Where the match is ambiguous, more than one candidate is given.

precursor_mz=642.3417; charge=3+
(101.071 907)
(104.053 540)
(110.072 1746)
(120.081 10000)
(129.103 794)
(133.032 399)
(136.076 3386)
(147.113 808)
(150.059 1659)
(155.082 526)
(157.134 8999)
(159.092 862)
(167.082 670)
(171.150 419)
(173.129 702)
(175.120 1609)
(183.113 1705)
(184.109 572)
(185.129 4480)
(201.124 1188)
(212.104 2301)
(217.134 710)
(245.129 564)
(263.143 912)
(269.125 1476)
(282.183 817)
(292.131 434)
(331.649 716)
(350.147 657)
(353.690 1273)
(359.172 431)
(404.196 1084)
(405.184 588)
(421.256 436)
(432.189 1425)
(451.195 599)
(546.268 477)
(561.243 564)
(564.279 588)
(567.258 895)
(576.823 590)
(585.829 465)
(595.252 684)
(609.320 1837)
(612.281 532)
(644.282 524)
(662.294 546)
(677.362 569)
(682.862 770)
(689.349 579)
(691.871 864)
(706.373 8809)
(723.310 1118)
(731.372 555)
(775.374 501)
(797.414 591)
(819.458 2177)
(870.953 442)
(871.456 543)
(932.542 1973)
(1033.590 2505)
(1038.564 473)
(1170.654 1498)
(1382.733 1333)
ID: AIFPNPDHTLLPGMFVR (confidence 99%)
PTMs: none
Chemical formula: C90H137N23O22S
Calculated monoisotopic mass: 1924.0029 Da
Precursor mass error: +0.2 ppm
Explained intensity: 70%
Bonds covered: 11 of 16
Order taken from the database: A1-I2, P4-N5, P6-D7, G13-M14, F15-V16
Marked peaks: imm M (104.05), imm H (110.07), imm F (120.08), int PG (155.08), a_2 (157.13), y_1 (175.12), int PN-CO (184.11), b_2 (185.13), int PN (212.10), int FP-CO (217.13), int FP (245.13), int PDH (350.15), y_6(2+) (353.69), int FPN (359.17), y_3 (421.26), int PDHT (451.20), int PNPDH (561.24), int PDHTL (564.28), y_10-H2O(2+) (576.82), y_10(2+) (585.83), y_5 (609.32), int PNPDHT (662.29), int PDHTLL (677.36), y_12-H2O(2+) (682.86), y_6-NH3 (689.35), y_12(2+) (691.87), y_6 (706.37), y_14(2+) (797.41), y_7 (819.46), y_15(2+) (870.95), y_15(2+) isotope (871.46), y_8 (932.54), y_9 (1033.59), y_10 (1170.65), y_12 (1382.73)

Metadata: Fecal samples from existing datasets; LC-MS/MS data-dependent label-free acquisition on Orbitrap instruments, no subcellular or offline peptide fractionation; preparation per original studies. Recorded for this sample: organism: human gut metagenome; material: feces; clinical group: healthy. Enzyme: trypsin. Acquisition: HCD on orbitrap.